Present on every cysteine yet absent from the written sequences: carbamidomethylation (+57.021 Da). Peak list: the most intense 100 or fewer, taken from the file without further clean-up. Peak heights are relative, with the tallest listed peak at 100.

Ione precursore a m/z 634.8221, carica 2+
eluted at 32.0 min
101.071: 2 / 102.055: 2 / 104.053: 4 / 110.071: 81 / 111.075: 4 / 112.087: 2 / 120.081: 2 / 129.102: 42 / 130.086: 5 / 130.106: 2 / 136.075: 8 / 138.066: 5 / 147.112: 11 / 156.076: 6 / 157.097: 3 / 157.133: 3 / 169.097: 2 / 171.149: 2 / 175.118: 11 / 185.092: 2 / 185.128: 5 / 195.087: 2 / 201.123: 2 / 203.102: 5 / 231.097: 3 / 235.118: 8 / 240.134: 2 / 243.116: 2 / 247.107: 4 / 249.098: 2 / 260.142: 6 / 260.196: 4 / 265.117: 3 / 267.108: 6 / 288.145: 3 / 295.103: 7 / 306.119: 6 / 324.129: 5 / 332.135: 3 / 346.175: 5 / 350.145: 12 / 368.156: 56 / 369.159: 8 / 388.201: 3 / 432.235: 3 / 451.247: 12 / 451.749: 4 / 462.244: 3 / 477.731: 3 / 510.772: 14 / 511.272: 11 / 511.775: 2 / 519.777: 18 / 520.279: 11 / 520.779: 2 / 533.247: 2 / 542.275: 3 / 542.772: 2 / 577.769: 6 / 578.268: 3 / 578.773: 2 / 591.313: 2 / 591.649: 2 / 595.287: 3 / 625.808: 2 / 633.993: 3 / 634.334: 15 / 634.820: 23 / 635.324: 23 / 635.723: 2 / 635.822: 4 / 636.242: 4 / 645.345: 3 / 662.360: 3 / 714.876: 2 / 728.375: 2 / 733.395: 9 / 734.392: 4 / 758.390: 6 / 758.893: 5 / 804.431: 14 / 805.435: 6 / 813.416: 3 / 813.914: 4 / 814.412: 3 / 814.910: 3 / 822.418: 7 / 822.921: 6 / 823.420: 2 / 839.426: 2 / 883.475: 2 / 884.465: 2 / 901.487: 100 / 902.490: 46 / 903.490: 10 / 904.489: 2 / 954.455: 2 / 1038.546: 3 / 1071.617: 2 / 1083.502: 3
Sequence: TEHPAATVTWR
Estimated probability: 99%
Molecular formula: C56H85N17O17 | Calculated monoisotopic mass: 1267.6309 Da | Precursor error: -1.0 ppm | Bonds covered: 7 of 10 | Taxon: Homo sapiens
Annotation: immonium E at 102.055, immonium H at 110.071, immonium H iso1 at 111.075, immonium R-17 at 112.087, int(PA) at 169.097, y(1) at 175.118, int(TV) at 201.123, a(2) at 203.102, b(2) at 231.097, int(HP) at 235.118, int(PAA) at 240.134, int(EH-18) at 249.098, int(EH) at 267.108, b(3)-18 at 350.145, b(3) at 368.156, b(3) iso1 at 369.159, y(8)^2+ at 451.247, y(8)^2+ iso1 at 451.749, y(3) at 462.244, y(9)-18^2+ at 510.772, y(9)-18^2+ iso1 at 511.272, y(9)-18^2+ iso2 at 511.775, y(9)^2+ at 519.777, y(9)^2+ iso1 at 520.279, y(9)^2+ iso2 at 520.779, parent^2+ at 634.820, parent^2+ iso1 at 635.324, parent^2+ iso2 at 635.822, y(5) at 662.360, y(6) at 733.395, y(6) iso1 at 734.392, y(7) at 804.431, y(7) iso1 at 805.435, y(8)-18 at 883.475, y(8)-17 at 884.465, y(8) at 901.487, y(8) iso1 at 902.490, y(8) iso2 at 903.490, y(8) iso3 at 904.489, y(9) at 1038.546

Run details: Sample species: Homo sapiens. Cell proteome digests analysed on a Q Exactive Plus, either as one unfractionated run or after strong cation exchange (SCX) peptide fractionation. Sample conditions: method: strong cation exchange fractionation; extract: strong cation exchange peptide fraction; fraction: SCX fraction X. The digestion used trypsin. Fragmentation type: HCD.